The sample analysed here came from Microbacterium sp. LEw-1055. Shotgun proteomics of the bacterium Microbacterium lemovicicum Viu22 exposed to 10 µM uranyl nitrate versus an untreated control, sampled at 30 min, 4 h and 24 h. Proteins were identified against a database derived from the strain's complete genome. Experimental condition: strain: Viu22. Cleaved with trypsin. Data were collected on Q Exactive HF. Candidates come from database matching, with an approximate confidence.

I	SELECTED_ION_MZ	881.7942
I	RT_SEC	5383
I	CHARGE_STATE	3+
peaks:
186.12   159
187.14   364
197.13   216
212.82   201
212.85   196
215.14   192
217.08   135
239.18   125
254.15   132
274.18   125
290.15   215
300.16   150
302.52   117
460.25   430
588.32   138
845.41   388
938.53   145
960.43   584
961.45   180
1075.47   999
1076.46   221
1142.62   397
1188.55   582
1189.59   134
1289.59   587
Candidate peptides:
1) VALDTGKPVGFGVLTLDDEQQGLDR (0.90)
Calculated mass: 2642.3552 Da | Mass error: +2.1 ppm | Share of listed intensity explained: 82% | Backbone bonds with an ion: 10 of 24 | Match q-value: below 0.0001 | Protein: 6,7-dimethyl-8-ribityllumazine synthase (ribH, A0A147EN88) | Position in protein: 103-127 | Measured neutral mass: 2642.361 Da | Residues the ladder does not order: V1-G10, F11-G12, V13-L14, E19-Q20, G22-L23, D24-R25
Fragment assignments:
1075.47 y9
1289.59 y11
960.43 y8
1188.55 y10
460.25 y4
1142.62 b12
845.41 y7
187.14 int LT-CO
197.13 int PV
290.15 y2
215.14 int LT
186.12 int GK
300.16 int ALD
938.53 b10
588.32 y5
217.08 int DT
254.15 int PVG